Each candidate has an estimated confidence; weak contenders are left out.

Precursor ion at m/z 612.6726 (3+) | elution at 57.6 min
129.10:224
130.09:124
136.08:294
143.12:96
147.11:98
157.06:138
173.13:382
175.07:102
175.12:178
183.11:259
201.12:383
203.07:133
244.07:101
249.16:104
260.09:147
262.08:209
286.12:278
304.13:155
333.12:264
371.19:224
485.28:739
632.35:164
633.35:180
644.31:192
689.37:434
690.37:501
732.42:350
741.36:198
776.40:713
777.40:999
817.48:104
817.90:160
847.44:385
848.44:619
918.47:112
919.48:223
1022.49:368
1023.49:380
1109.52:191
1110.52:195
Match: SDGIYIINLKRTWEK
Confidence in the match: strong, 90%
Close rivals: nothing close
Mods: none
Molecular formula: C84H134N22O24
Calculated mass: 1834.9941 Da
Precursor mass error: +1.0 ppm
Cleavages seen: 4 of 14
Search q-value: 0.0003
Precursor neutral mass: 1834.996 Da
Residues the ladder does not order: S1-D2, Y5-E14
Assignments:
129.10  y1-H2O
130.09  y1-NH3
136.08  Imm-Y
147.11  y1
175.07  a2
203.07  b2
260.09  b3
732.42  y11²⁺
817.48  y13²⁺

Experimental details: The sample material stems from Homo sapiens. The study asks which proteins interact with the previously uncharacterised protein CYYR1. HEK293 cells were transfected with GFP-CYYR1 or GFP alone, and lysates were purified on GFP-Trap resin and compared by label-free quantitative proteomics, with five biological replicates per condition. Sample conditions: strain: HEK293; material: cell lysate; extract: GFP-Trap affinity pull-down. Protease: trypsin. The peptide ions were fragmented by HCD; the mass spectrometer was Q Exactive HF-X.